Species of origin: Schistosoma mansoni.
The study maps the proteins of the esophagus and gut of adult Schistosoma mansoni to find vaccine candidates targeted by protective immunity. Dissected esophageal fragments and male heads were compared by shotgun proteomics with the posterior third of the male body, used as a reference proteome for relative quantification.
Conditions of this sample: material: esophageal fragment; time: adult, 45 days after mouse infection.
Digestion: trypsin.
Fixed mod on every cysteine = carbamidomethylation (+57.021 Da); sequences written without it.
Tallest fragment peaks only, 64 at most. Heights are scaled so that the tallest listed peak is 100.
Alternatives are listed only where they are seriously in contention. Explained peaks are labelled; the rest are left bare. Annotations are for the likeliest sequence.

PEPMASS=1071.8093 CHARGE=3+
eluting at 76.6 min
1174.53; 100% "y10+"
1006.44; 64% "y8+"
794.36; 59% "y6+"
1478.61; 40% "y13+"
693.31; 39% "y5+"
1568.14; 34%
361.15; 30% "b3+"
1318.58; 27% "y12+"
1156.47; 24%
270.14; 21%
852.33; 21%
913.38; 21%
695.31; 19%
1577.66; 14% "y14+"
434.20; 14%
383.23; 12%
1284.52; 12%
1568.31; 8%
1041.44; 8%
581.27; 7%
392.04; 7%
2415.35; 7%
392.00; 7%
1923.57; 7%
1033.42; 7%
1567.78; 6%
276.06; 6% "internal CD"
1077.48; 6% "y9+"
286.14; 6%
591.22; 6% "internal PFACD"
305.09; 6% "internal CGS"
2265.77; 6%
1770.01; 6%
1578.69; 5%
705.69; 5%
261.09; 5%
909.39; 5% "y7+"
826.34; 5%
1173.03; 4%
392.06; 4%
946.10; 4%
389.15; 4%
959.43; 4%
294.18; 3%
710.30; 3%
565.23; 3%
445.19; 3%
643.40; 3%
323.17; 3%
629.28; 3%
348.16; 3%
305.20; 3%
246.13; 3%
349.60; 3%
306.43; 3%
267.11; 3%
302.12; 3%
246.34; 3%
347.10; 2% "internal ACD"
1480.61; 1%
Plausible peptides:
1) SLCIPFACDFNPTLVCGSPAPDTPCFNR | 0.90
Modifications: only the fixed ones | Calculated mass: 3212.4188 Da | Explained intensity: 54% | Bond coverage: 10 of 27 | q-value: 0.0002 | Protein: Proline--tRNA ligase (A0A3Q0KMZ1)